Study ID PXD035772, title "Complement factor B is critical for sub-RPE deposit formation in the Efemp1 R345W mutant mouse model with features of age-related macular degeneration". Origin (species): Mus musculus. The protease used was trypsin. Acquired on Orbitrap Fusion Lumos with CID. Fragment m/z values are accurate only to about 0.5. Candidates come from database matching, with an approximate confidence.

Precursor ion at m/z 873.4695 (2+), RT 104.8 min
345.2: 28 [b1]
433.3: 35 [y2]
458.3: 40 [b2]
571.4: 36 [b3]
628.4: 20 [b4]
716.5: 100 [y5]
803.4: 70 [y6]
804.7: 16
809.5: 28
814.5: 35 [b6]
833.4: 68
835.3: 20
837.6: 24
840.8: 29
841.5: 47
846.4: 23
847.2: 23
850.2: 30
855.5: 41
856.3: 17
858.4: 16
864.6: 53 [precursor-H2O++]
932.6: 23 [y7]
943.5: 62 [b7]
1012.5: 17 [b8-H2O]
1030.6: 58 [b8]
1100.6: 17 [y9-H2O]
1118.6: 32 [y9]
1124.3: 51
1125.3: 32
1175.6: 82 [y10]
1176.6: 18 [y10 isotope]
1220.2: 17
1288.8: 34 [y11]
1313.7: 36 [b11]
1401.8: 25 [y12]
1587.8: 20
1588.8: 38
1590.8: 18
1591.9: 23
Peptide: [TMT6plex]-DLLGGEESPGEGK[TMT6plex] (prob. 99%)
Chemical formula: C69[13C]8H126N16[15N]2O27
Explained intensity: 59%
Bond coverage: 8 of 12
Order not fixed by the main ion series: G5-E6, P9-E11, G12-K13